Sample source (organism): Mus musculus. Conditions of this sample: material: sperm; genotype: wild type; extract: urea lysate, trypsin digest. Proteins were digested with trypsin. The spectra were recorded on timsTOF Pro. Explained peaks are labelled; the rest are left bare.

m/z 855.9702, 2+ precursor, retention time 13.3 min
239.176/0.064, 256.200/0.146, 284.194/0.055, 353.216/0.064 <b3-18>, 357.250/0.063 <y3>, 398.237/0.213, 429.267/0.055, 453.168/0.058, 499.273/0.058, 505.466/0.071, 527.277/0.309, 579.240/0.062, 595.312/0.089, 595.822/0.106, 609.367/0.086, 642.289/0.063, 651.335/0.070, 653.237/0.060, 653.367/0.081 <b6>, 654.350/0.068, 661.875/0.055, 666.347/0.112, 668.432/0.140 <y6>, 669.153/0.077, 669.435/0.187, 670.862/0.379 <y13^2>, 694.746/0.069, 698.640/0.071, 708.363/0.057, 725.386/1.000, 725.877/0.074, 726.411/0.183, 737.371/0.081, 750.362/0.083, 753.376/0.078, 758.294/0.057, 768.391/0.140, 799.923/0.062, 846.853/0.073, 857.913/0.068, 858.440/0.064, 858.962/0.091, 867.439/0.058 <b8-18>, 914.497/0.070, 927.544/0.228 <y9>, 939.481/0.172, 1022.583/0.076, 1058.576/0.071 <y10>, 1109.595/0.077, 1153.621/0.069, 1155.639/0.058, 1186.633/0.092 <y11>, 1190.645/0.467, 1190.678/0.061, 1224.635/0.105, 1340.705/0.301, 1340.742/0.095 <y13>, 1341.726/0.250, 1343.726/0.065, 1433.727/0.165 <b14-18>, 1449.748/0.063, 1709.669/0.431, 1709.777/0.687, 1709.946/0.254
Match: (+57.02)-ISLPGQMTGTPITPLK
Confidence in the match: less likely
Measured neutral mass: 1709.926 Da